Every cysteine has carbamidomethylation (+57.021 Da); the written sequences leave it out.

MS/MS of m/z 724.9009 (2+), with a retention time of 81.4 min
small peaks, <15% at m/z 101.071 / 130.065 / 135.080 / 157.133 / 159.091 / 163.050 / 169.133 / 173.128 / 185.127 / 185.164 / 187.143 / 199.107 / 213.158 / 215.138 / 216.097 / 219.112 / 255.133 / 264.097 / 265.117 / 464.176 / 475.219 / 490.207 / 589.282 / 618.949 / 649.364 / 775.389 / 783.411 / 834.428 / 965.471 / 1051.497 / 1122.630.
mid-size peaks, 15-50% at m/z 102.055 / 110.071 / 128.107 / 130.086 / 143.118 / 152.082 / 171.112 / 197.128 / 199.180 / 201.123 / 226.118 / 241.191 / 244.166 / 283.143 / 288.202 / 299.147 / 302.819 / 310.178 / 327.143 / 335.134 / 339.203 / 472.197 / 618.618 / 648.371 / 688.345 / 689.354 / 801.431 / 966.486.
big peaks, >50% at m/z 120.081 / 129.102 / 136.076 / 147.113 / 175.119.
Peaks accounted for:
m/z 101.071: Imm-Q
m/z 110.071: Imm-H
m/z 120.081: Imm-F
m/z 129.102: y1-H2O
m/z 130.086: y1-NH3
m/z 136.076: Imm-Y
m/z 147.113: y1
m/z 152.082: a1
m/z 299.147: a2
m/z 310.178: y2
m/z 327.143: b2
m/z 339.203: IPQ internal
m/z 472.197: b3-H2O
m/z 490.207: b3
m/z 589.282: b4
m/z 648.371: y5
m/z 688.345: b5
m/z 783.411: b6-H2O
m/z 801.431: b6
Top candidate: [+42.0106]-HFYVVIPQIYK (0.55)

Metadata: Taxon: Mus musculus. Experimental condition: strain: C57BL/6; material: jejunum enterocytes. Proteolysis: trypsin. Fragmentation technique: HCD.